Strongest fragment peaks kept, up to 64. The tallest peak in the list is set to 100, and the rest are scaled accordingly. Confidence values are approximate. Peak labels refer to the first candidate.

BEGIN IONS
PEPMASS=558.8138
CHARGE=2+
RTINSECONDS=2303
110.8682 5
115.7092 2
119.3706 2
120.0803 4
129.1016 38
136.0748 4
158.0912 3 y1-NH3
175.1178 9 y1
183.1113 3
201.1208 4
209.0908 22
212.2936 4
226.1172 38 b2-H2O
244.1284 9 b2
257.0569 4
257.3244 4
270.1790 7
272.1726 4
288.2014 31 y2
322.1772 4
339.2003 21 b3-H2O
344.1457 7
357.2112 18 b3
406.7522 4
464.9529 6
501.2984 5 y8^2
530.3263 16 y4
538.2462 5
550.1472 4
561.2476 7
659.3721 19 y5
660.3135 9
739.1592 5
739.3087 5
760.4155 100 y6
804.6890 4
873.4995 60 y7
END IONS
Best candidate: DKLTELQ[+0.9840]LR
Match confidence: confident, 99%
Also possible: none found
PTMs: deamidation on Q7; Calculated monoisotopic mass: 1115.6186 Da; Explained intensity: 66%; Bond coverage: 7 of 8; Protein's organism: Homo sapiens; Observed mass: 1115.613 Da; Order not fixed by the main ion series: L6-Q7

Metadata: Source species: Homo sapiens. Digestion enzyme: trypsin. Fragmentation method: HCD.